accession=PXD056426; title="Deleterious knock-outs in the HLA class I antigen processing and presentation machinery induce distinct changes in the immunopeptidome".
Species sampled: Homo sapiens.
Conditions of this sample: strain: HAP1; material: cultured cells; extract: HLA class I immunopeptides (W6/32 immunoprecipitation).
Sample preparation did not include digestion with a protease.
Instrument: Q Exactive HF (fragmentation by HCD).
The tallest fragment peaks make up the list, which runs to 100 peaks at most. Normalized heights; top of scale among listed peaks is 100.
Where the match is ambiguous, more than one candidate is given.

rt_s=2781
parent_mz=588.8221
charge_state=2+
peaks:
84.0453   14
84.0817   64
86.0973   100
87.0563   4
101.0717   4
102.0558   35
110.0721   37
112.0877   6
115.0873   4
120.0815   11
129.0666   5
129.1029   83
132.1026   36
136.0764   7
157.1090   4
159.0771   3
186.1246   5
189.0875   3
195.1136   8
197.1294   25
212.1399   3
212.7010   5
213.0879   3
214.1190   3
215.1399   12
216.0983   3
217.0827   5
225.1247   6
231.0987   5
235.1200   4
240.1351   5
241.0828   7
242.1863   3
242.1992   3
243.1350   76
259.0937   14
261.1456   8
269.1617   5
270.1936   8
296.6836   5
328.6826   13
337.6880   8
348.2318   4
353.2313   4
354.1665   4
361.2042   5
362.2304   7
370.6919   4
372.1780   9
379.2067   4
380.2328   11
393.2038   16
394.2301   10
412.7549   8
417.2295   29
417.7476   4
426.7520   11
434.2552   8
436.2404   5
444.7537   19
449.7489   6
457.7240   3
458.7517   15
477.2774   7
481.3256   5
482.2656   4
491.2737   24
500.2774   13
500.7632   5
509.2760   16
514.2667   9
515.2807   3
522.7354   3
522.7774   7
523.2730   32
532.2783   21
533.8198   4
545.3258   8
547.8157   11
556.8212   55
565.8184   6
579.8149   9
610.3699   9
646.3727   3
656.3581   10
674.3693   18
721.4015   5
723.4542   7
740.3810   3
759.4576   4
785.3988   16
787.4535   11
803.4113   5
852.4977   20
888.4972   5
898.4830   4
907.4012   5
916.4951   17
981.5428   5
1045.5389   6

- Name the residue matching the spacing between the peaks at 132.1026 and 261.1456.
  The gap equals 129.0430 and corresponds to glutamate (E), which has a residue mass of 129.0426.

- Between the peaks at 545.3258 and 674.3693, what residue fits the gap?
  The separation is 129.0435, consistent with glutamate (E) at residue mass 129.0426.

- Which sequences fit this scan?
  1) RLM[Oxidation]KELEEI (prob. 0.99)

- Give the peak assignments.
  84.0453 (immonium E-18), 84.0817 (immonium K-17), 86.0973 (immonium L/I), 102.0558 (immonium E), 112.0877 (immonium R-17), 132.1026 (y1), 242.1992 (a2), 243.1350 (y2-18), 261.1456 (y2), 270.1936 (b2), 328.6826 (b5-18^2+), 337.6880 (b5^2+), 353.2313 (b3-64), 372.1780 (y3-18), 394.2301 (b6^2+), 417.2295 (b3), 449.7489 (b7-18^2+), 458.7517 (b7^2+), 481.3256 (b4-64), 500.2774 (internal-KELE), 514.2667 (b8-18^2+), 523.2730 (b8^2+), 545.3258 (b4), 556.8212 (parent-64^2+), 579.8149 (parent-18^2+), 610.3699 (b5-64), 646.3727 (a5), 656.3581 (b5-18), 674.3693 (b5), 723.4542 (b6-64), 759.4576 (a6), 787.4535 (b6), 852.4977 (b7-64), 888.4972 (a7), 898.4830 (b7-18), 916.4951 (b7), 981.5428 (b8-64), 1045.5389 (b8)

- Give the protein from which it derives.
  Ubiquitin-conjugating enzyme E2 L3 (UBE2L3, P68036), residues 6 to 14 (other genes whose proteins hold it: 1).

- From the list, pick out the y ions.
  y1 and y2.

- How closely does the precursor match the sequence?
  m/z (calc) = 588.8183; error = +6.5 ppm.

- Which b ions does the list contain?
  b2, b3, b4, b5, b6, b7 and b8.